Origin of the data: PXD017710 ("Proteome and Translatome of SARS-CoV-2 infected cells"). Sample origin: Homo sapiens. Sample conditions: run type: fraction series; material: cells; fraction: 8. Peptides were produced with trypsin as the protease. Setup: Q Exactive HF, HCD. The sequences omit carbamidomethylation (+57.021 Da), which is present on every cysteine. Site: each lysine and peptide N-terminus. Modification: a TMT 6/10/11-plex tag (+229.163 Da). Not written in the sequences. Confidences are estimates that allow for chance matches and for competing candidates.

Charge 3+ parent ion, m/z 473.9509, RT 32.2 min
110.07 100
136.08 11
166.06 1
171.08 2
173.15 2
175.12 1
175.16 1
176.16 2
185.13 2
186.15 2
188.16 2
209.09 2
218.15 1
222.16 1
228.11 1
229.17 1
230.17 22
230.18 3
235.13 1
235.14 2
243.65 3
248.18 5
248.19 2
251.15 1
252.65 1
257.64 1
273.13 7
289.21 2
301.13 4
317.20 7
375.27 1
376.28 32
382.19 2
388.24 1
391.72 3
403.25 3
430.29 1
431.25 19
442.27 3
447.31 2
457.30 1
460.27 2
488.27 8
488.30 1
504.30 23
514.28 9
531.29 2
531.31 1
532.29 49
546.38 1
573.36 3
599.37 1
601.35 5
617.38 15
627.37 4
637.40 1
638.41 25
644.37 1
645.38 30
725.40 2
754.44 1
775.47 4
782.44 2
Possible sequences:
  SNTLHYVK (very strong)
PTMs: only the fixed ones
Monoisotopic mass: 1418.8287 Da
Mass error: +1.5 ppm
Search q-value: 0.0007
Protein match: Xaa-Pro aminopeptidase 3 (XPNPEP3, Q9NQH7)
Protein positions: 310-317
Taxon: Homo sapiens
Measured neutral mass: 1418.831 Da
Annotation: 110.07 (imm H), 532.29 (b3), 376.28 (y1), 645.38 (b4), 638.41 (y3), 504.30 (a3), 230.17 (intact tag), 431.25 (b2), 617.38 (a4), 136.08 (imm Y), 514.28 (b3-18), 317.20 (b1), 273.13 (HY-28 internal), 627.37 (b4-18), 301.13 (HY internal), 775.47 (y4), 403.25 (a2), 391.72 (b5^2), 782.44 (b5), 289.21 (a1), 251.15 (LH internal), 388.24 (y4^2), 754.44 (a5)